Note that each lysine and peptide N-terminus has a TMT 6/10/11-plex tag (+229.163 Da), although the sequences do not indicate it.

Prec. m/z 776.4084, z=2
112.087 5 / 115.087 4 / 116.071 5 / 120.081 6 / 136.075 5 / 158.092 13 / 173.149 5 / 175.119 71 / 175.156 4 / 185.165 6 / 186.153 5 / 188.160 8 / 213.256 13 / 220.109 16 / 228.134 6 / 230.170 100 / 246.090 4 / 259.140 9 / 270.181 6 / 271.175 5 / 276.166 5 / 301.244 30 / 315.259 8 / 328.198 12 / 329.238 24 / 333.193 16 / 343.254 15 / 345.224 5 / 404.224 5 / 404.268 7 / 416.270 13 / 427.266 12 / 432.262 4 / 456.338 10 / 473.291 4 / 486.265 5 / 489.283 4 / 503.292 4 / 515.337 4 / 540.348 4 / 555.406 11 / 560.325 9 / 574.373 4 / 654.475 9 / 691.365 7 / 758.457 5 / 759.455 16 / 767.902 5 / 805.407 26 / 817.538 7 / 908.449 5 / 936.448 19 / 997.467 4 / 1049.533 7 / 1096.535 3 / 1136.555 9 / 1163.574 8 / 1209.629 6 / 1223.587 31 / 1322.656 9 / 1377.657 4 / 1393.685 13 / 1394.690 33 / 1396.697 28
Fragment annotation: [(112.09, "R-17 immonium"), (158.09, "y1-17"), (175.12, "y1"), (230.17, "tag ion"), (259.14, "y2-17"), (276.17, "y2"), (301.24, "a1"), (329.24, "b1"), (416.27, "b2"), (473.29, "b3"), (486.27, "y4-17"), (503.29, "y4"), (560.33, "b4"), (691.37, "b5"), (767.90, "p-17^2"), (805.41, "b6"), (908.45, "a7"), (936.45, "b7"), (1049.53, "b8"), (1136.56, "y10"), (1163.57, "b9"), (1223.59, "y11")]
Likeliest peptide: VSGSMNMLNLTR (99%)
Modified residues: only the fixed ones | Molecular formula: C61[13C]4H115N18[15N]O20S2 | Calculated mass: 1550.8112 Da | Precursor error: -5.7 ppm | Protein's organism: Equus caballus | Precursor neutral mass: 1550.802 Da | Residues the ladder does not order: none

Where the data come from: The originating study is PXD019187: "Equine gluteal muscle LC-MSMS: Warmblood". Species sampled: Equus caballus. The study asks which molecular changes drive myofibrillar myopathy (MFM) in Warmblood horses. Gluteus medius biopsies from 5 MFM and 4 control Warmblood horses were profiled by TMT10 quantitative proteomics alongside a separate mRNA-seq dataset. Snap-frozen gluteal muscle in RIPA buffer; FASP trypsin digest; C18 desalting; TMT10 labelling, pooled; OFFGEL fractionation into 12 fractions; EASY-nLC 1200 C18 nano-LC; Q Exactive HF-X, top 20 HCD. Sample details: strain: Warmblood; material: gluteus medius muscle; mixed groups: myofibrillar myopathy and control horses in one TMT10 set; extract: RIPA buffer protein extract, tryptic peptides. Digestion enzyme: trypsin.